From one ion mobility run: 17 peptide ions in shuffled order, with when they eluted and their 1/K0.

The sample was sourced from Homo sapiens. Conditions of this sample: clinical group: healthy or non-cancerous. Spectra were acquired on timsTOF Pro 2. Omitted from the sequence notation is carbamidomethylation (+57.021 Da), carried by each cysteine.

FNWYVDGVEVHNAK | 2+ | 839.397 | 23.4 min | 1.078
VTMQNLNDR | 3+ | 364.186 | 7.3 min | 0.669
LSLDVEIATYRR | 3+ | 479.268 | 23.6 min | 0.794
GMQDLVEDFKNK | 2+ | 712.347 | 24.2 min | 1.008
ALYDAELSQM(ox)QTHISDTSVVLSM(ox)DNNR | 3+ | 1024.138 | 25.1 min | 1.000
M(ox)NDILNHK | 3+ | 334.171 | 6.4 min | 0.651
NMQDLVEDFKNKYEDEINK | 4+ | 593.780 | 32.3 min | 0.820
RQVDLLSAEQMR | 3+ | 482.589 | 17.0 min | 0.783
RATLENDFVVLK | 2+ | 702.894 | 22.0 min | 0.972
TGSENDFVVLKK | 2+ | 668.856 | 13.6 min | 0.904
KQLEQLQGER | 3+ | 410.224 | 7.0 min | 0.726
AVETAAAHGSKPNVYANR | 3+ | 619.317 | 6.7 min | 0.845
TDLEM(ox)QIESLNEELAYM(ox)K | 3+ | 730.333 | 35.3 min | 0.925
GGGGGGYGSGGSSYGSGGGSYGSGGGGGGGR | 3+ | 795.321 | 9.4 min | 0.986
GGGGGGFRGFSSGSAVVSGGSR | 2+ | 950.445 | 20.0 min | 1.070
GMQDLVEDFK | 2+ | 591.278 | 28.6 min | 0.889
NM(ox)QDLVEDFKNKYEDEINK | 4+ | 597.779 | 26.8 min | 0.805